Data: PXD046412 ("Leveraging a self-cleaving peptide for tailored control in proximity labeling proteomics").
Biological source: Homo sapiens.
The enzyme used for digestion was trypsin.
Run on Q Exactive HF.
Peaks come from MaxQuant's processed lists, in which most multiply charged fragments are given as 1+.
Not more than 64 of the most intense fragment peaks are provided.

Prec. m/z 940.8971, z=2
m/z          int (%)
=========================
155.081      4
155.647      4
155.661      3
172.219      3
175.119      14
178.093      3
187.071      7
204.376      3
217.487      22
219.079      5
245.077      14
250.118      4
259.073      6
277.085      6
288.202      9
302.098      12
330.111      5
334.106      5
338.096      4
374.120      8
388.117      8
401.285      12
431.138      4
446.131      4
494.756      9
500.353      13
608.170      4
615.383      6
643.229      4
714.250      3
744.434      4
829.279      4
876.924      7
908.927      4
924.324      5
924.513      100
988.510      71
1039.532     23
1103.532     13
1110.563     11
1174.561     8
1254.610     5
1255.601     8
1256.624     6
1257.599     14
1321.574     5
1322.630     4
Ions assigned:
y1: 175.119
y2: 288.202
y3: 401.285
y4: 500.353
y5: 615.383
y6: 744.434
y8: 988.510
y8(2+): 494.756
y9: 1103.532
y10: 1174.561
b2: 187.071
b3: 302.098
b4: 431.138
y8-CH4SO: 924.513
y9-CH4SO: 1039.532
b7-CH4SO: 714.250
b8-CH4SO: 829.279
int. M[+15.9949]AD: 334.106
int. EDE: 374.120
Match: GEDEEM[+15.9949]ADPM[+15.9949]EDVIIR
Reliability: 99%
Elemental formula: C75H121N19O33S2
Calculated monoisotopic mass: 1879.7816 Da
Precursor error: -1.0 ppm
Share of listed intensity explained: 65%
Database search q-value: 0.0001
Order not fixed by the main ion series: G1-E2, E5-M6, P9-M10